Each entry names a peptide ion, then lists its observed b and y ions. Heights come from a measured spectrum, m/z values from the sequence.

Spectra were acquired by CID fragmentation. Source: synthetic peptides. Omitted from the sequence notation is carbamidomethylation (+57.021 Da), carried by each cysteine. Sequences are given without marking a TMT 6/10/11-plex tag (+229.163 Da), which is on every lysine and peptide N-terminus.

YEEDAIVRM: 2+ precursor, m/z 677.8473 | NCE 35
306.1594,2 [y2]
393.2336,6 [b1]
405.2278,2 [y3]
518.3119,2 [y4]
522.2761,12 [b2]
589.3490,99 [y5]
603.3218,26 [b8^2+]
651.3187,11 [b3]
704.3760,10 [y6]
766.3456,100 [b4]
833.4186,9 [y7]
837.3828,18 [b5]
950.4669,25 [b6]
962.4612,10 [y8]
1049.5353,11 [b7]

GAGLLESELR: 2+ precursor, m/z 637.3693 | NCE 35
287.1917,6 [b1]
288.2030,76 [y2]
358.2288,7 [b2]
415.2502,7 [b3]
417.2456,1 [y3]
504.2776,53 [y4]
528.3343,28 [b4]
641.4184,13 [b5]
746.4043,8 [y6]
770.4610,68 [b6]
857.4930,14 [b7]
859.4883,4 [y7]
916.5098,11 [y8]
986.5356,100 [b8]
987.5469,32 [y9]
1099.6196,19 [b9]

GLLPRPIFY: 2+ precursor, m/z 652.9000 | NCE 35
287.1917,20 [b1]
329.1496,26 [y2]
383.7605,35 [b5^2+]
400.2757,50 [b2]
432.2869,5 [b6^2+]
453.2658,2 [y7^2+]
488.8289,33 [b7^2+]
513.3598,100 [b3]
539.2864,23 [y4]
562.3631,44 [b8^2+]
610.4125,24 [b4]
695.3875,3 [y5]
766.5137,21 [b5]
792.4403,60 [y6]
905.5244,29 [y7]
976.6505,5 [b7]
1018.6084,12 [y8]
1123.7189,3 [b8]

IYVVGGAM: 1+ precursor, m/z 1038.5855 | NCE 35
343.2543,16 [b1]
434.2068,2 [y5]
506.3176,51 [b2]
605.3860,85 [b3]
696.3385,4 [y7]
704.4544,87 [b4]
761.4759,40 [b5]
818.4974,46 [b6]
889.5345,100 [b7]

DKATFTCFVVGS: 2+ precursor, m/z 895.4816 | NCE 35
345.1971,2 [b1]
561.8316,1 [b6^2+]
641.8469,10 [b7^2+]
715.3812,44 [b8^2+]
764.9153,100 [b9^2+]
814.4495,41 [b10^2+]
842.9603,15 [b11^2+]
874.5399,1 [b4]
1021.6083,2 [b5]
1122.6559,2 [b6]
1429.7550,1 [b8]
1445.7660,2 [y11]
1528.8234,1 [b9]

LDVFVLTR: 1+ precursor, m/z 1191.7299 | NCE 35
458.2812,17 [b2]
488.3191,1 [y4]
557.3496,12 [b3]
635.3875,3 [y5]
704.4180,31 [b4]
734.4559,100 [y6]
803.4865,40 [b5]
849.4828,6 [y7]
916.5705,39 [b6]
1017.6182,22 [b7]

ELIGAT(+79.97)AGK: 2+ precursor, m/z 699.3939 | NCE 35
343.1778,13 [y4^2+]
359.2128,31 [b1]
376.2757,83 [y1]
378.6964,4 [y5^2+]
407.2071,2 [y6^2+]
433.2972,30 [y2]
463.7491,4 [y7^2+]
472.2969,42 [b2]
504.3343,100 [y3]
585.3809,61 [b3]
642.4024,60 [b4]
685.3483,16 [y4]
713.4395,52 [b5]
756.3854,11 [y5]
813.4069,34 [y6]
894.4535,12 [b6]
926.4910,24 [y7]
965.4906,6 [b7]
1022.5121,27 [b8]
1039.5751,17 [y8]

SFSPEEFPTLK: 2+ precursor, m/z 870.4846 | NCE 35
317.2022,14 [b1]
376.2757,33 [y1]
464.2707,23 [b2]
489.3598,11 [y2]
551.3027,58 [b3]
590.4075,9 [y3]
595.3369,1 [y8^2+]
687.4603,100 [y4]
777.3980,29 [b5]
834.5287,61 [y5]
906.4406,69 [b6]
963.5712,24 [y6]
1053.5090,64 [b7]
1092.6139,9 [y7]
1150.5618,3 [b8]
1189.6666,86 [y8]
1251.6095,8 [b9]
1276.6986,28 [y9]
1364.6936,17 [b10]
1423.7671,12 [y10]

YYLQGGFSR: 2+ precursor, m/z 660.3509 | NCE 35
262.1510,1 [y2]
382.7061,3 [y7^2+]
393.2336,42 [b1]
409.2194,4 [y3]
466.2408,4 [y4]
523.2623,34 [y5]
556.2969,62 [b2]
651.3209,100 [y6]
669.3809,38 [b3]
764.4050,37 [y7]
797.4395,72 [b4]
854.4610,25 [b5]
911.4824,21 [b6]
927.4683,89 [y8]
1145.5829,4 [b8]

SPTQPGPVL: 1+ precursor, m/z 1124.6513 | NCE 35
317.2022,2 [b1]
482.2973,28 [y5]
515.3027,7 [b3]
610.3559,2 [y6]
643.3613,100 [b4]
740.4140,3 [b5]
797.4355,17 [b6]
808.4564,25 [y8]
894.4882,2 [b7]
993.5566,50 [b8]

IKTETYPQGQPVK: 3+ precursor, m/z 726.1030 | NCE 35
286.7021,2 [y3^2+]
343.2543,1 [b1]
350.7597,2 [b2^2+]
376.2757,16 [y1]
465.8049,12 [b4^2+]
475.3441,5 [y2]
491.7978,16 [y7^2+]
516.3287,16 [b5^2+]
572.3969,91 [y3]
573.3295,26 [y8^2+]
597.8604,51 [b6^2+]
646.3867,9 [b7^2+]
700.4555,6 [y4]
710.4160,35 [b8^2+]
738.9268,9 [b9^2+]
757.4769,23 [y5]
802.9561,100 [b10^2+]
851.4824,2 [b11^2+]
885.5355,3 [y6]
901.0167,4 [b12^2+]
917.5273,5 [y12^2+]
930.6024,3 [b4]
982.5883,20 [y7]
1031.6501,6 [b5]
1194.7135,25 [b6]
1246.6993,2 [y9]
1604.9048,1 [b10]

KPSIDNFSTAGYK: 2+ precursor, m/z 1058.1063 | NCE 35
376.2757,12 [y1]
539.3391,6 [y2]
587.4281,63 [b1]
596.3605,15 [y3]
630.8713,1 [b7^2+]
667.3976,10 [y4]
674.3873,2 [b8^2+]
716.3695,2 [y11^2+]
760.4297,1 [b10^2+]
768.4453,6 [y5]
771.5129,3 [b3]
788.9404,5 [b11^2+]
855.4774,9 [y6]
870.4720,3 [b12^2+]
884.5970,6 [b4]
999.6239,53 [b5]
1002.5458,5 [y7]
1113.6669,4 [b6]
1116.5887,57 [y8]
1231.6156,8 [y9]
1260.7352,5 [b7]
1344.6997,2 [y10]
1347.7672,4 [b8]
1431.7317,1 [y11]
1448.8149,3 [b9]
1519.8521,9 [b10]
1528.7845,100 [y12]
1576.8735,5 [b11]
1739.9369,11 [b12]